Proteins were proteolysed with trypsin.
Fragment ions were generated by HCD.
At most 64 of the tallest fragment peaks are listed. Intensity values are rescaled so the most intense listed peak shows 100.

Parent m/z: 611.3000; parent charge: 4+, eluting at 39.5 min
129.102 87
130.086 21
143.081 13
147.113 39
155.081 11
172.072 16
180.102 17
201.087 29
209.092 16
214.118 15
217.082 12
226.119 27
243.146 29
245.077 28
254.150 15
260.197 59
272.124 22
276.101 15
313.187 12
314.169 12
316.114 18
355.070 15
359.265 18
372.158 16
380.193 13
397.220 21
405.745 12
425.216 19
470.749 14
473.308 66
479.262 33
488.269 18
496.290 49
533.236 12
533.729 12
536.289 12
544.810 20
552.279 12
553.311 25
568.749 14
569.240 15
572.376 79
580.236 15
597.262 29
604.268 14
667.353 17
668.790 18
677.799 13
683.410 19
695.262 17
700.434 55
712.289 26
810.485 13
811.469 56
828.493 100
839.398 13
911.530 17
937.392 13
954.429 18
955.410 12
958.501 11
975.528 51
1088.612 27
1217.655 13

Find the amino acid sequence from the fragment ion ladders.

The precursor has m/z 611.3000 and charge 4+, which gives a neutral mass of 2441.171 Da.

y ladder (C-terminus first), start = water + proton (19.018):
y1 147.113: +128.095 = K
y2 260.197: +113.084 = L/I
y3 359.265: +99.068 = V
y4 473.308: +114.043 = N
y5 572.376: +99.068 = V
y6 700.434: +128.058 = Q
y7 828.493: +128.059 = Q
y8 975.528: +147.035 = M(+15.99)
y9 1088.612: +113.084 = L/I
y10 1217.655: +129.043 = E
Last y -> MH+ (whole peptide): 1224.52 = a gap of unknown composition

Series: b; read from: N-terminus; start: a proton (1.007):
b2 243.146: +242.139 = a mass that would fit E + L/I, or K + N
b4 397.220: +154.074 = a mass that would fit G + P
b5 496.290: +99.070 = V
b6 553.311: +57.021 = G
b7 667.353: +114.042 = N
b9 839.398: +172.045 = a mass that would fit D + G
b10 954.429: +115.031 = D

Joining the ladders at b 954.429 and y 1217.655: 271.10 = a gap of unknown composition

What the steps support is [242.139 Da][154.074 Da]VGN[172.045 Da]D[271.10 Da]ELM[Oxidation]QQVNVLK; they leave the rest open. I and L are not distinguished.

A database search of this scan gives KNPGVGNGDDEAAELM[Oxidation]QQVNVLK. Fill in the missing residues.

The gap of 242.139 is KN, calculated 242.138.
The gap of 154.074 is PG, calculated 154.074.
The gap of 172.045 is GD, calculated 172.048.
The gap of 271.10 is EAA, calculated 271.117.
Total: 2441.186 Da calculated, 2441.171 Da from the precursor.

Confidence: 90%
Peak identities:
- y1, 147.113
- y2, 260.197
- y3, 359.265
- y4, 473.308
- y5, 572.376
- y6, 700.434
- y7, 828.493
- y8, 975.528
- y8++, 488.269
- y9, 1088.612
- y9++, 544.810
- y10, 1217.655
- b2, 243.146
- b4, 397.220
- b5, 496.290
- b6, 553.311
- b7, 667.353
- b9, 839.398
- b10, 954.429
- b14++, 677.799
- y1-H2O, 129.102
- y1-NH3, 130.086
- y6-NH3, 683.410
- y7-NH3, 811.469
- y8-CH4SO, 911.530
- y8-NH3, 958.501
- b2-NH3, 226.119
- b4-NH3, 380.193
- b5-NH3, 479.262
- b10-NH3, 937.392
- b11-H2O++, 533.236
- b11-NH3++, 533.729
- b12-H2O++, 568.749
- b12-NH3++, 569.240
- b13-H2O++, 604.268
- b14-H2O++, 668.790
- internal-AA, 143.081
- internal-PG, 155.081
- internal-GN, 172.072
- internal-EA, 201.087
- internal-VN, 214.118
- internal-DE-CO, 217.082
- internal-DE, 245.077
- internal-PGV, 254.150
- internal-EAA, 272.124
- internal-M[Oxidation]Q, 276.101
- internal-VNV, 313.187
- internal-AEL, 314.169
- internal-DEA, 316.114
- internal-PGVGN, 425.216